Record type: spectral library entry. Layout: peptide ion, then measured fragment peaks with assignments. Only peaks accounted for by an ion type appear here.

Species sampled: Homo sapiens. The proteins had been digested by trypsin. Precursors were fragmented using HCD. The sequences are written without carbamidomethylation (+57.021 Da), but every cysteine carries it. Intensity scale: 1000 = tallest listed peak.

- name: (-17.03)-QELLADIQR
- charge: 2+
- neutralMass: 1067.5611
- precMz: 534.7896
peak_mz      height       Ion
======================================
157.13       18           int(LA-CO)
175.12       122          y1
185.13       27           int(LA)
199.18       70           int(LL-CO)
213.09       13           a2
227.18       30           int(LL)
241.08       38           b2
242.15       15           int(IQ)
286.15       53           y2-NH3
300.16       42           int(LAD)
303.18       103          y2
326.17       84           a3
354.17       335          b3
358.21       17           y6^2
399.24       15           y3-NH3
413.24       14           int(LLAD)
416.26       334          y3
439.26       90           a4
467.25       127          b4
514.26       17           y4-NH3
531.29       542          y4
538.29       24           b5
585.30       30           y5-NH3
602.33       1000         y5
653.31       10           b6
698.39       10           y6-NH3
715.41       267          y6
828.49       34           y7
Est. probability: 0.99